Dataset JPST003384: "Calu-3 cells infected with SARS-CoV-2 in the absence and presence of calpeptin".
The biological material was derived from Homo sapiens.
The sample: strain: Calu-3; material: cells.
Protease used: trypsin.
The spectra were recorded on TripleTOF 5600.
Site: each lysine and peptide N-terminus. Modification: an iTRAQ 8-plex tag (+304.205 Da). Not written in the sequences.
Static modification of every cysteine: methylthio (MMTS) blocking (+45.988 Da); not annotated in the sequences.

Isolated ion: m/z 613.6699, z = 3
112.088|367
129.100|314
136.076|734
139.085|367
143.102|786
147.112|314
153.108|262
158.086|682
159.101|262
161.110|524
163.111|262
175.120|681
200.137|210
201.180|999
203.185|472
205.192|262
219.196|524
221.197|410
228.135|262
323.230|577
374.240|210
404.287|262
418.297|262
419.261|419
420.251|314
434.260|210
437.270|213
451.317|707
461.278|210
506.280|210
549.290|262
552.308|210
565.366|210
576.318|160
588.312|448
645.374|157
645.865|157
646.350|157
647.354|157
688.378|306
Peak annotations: 112.088 = imm. R-NH3, 136.076 = imm. Y, 175.120 = y1, 419.261 = b1, 506.280 = b2, 588.312 = b8(2+), 647.354 = y5-NH3
Peptide call: NSLRVEGDNIYVR
Certainty: very likely, 90%
Other contenders: nothing close
Mods: only the fixed ones; Monoisotopic mass: 1837.9953 Da; Error: -4.0 ppm; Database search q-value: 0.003; Protein match: Band 4.1-like protein 2 (EPB41L2, O43491); Location: 613-625; Precursor neutral mass: 1837.988 Da